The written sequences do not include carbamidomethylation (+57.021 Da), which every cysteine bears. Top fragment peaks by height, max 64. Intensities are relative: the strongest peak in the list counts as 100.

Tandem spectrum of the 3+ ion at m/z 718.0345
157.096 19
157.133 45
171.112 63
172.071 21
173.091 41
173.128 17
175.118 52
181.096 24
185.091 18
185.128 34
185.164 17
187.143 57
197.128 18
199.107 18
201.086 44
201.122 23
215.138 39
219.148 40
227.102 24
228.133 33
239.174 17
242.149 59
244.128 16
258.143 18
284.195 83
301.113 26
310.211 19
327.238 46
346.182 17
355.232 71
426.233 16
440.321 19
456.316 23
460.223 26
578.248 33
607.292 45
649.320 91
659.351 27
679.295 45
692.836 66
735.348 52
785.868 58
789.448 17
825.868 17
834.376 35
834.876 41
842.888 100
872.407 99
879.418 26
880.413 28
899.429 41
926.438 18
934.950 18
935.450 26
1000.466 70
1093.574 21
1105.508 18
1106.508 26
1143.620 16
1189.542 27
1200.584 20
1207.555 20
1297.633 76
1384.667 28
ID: LGLAINGESPSIQHQFNGNR 99%
Elemental formula: C92H146N30O30 | Calculated mass: 2151.0821 Da | Explained intensity: 67% | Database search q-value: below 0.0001 | Observed mass: 2151.082 Da | Order not shown by the fragments: L1-G2, G7-E8, S11-I12, G18-N19
Identified fragments:
157.096 19 internal-SP-CO
157.133 45 internal-LA-CO
171.112 63 b_2
172.071 21 internal-NG
173.091 41 ?
173.128 17 internal-SI-CO
175.118 52 y_1
181.096 24 ?
185.091 18 internal-SP
185.128 34 internal-LA
185.164 17 ?
187.143 57 ?
197.128 18 ?
199.107 18 ?
201.086 44 ?
201.122 23 internal-SI
215.138 39 ?
219.148 40 ?
227.102 24 ?
228.133 33 internal-IN
239.174 17 ?
242.149 59 internal-IQ
244.128 16 ?
258.143 18 ?
284.195 83 b_3
301.113 26 internal-NGE
310.211 19 ?
327.238 46 a_4
346.182 17 y_3
355.232 71 b_4
426.233 16 internal-PSIQ
440.321 19 ?
456.316 23 ?
460.223 26 y_4
578.248 33 ?
607.292 45 y_5
649.320 91 y_11^2+
659.351 27 ?
679.295 45 ?
692.836 66 y_12^2+
735.348 52 y_6
785.868 58 y_14^2+
789.448 17 ?
825.868 17 ?
834.376 35 y_15-NH3^2+
834.876 41 y_15-NH3^2+ 13C
842.888 100 y_15^2+
872.407 99 y_7
879.418 26 ?
880.413 28 ?
899.429 41 y_16^2+
926.438 18 y_17-NH3^2+
934.950 18 y_17^2+
935.450 26 y_17^2+ 13C
1000.466 70 y_8
1093.574 21 ?
1105.508 18 ?
1106.508 26 ?
1143.620 16 ?
1189.542 27 ?
1200.584 20 y_10
1207.555 20 ?
1297.633 76 y_11
1384.667 28 y_12

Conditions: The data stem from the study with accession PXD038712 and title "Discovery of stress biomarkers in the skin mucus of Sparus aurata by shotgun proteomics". This one is from Sparus aurata. Sample conditions: material: skin mucus; treatment: hypoxia. Protease used: trypsin. Acquisition was done on Q Exactive.